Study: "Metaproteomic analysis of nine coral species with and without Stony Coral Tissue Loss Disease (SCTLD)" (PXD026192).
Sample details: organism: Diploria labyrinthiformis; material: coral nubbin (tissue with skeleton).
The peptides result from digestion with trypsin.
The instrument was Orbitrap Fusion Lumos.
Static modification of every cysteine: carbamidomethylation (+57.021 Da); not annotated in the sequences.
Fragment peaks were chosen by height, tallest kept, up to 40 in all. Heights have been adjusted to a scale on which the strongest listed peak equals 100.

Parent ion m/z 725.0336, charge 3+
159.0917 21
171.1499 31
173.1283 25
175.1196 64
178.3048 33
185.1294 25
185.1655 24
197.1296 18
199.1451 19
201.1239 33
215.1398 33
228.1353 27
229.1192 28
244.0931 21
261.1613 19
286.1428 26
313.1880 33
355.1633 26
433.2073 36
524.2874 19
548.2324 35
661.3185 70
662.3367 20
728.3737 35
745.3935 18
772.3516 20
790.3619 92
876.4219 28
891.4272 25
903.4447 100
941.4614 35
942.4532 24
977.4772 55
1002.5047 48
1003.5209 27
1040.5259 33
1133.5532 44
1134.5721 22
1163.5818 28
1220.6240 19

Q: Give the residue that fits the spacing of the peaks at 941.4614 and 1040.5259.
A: The difference is 99.0645, which corresponds to valine (V), residue mass 99.0684.

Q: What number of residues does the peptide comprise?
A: 19 residues in total.

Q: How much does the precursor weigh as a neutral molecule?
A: 2172.079 Da, found by subtracting 1.00728 from the m/z and multiplying the difference by 3.

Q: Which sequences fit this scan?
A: VVNVGDEVEVMVLEIDEER
Match probability: 99%
Also possible: none

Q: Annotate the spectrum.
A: 175.1196 y1, 433.2073 y3, 548.2324 y4, 661.3185 y5, 790.3619 y6, 903.4447 y7, 1002.5047 y8, 1133.5532 y9, 199.1451 b2, 313.1880 b3, 941.4614 b9, 1040.5259 b10, 772.3516 y6-18, 171.1499 a2, 201.1239 int. EV-28, 229.1192 int. EV

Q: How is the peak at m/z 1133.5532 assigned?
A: The signal at m/z 1133.5532 corresponds to y9, namely the last 9 residues (MVLEIDEER), charge 1+.

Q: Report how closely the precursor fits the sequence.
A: m/z calculated: 725.0279. Resulting error: +7.8 ppm.

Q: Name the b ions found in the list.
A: b2, b3, b9 and b10.

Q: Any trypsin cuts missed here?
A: Missed cleavages: none.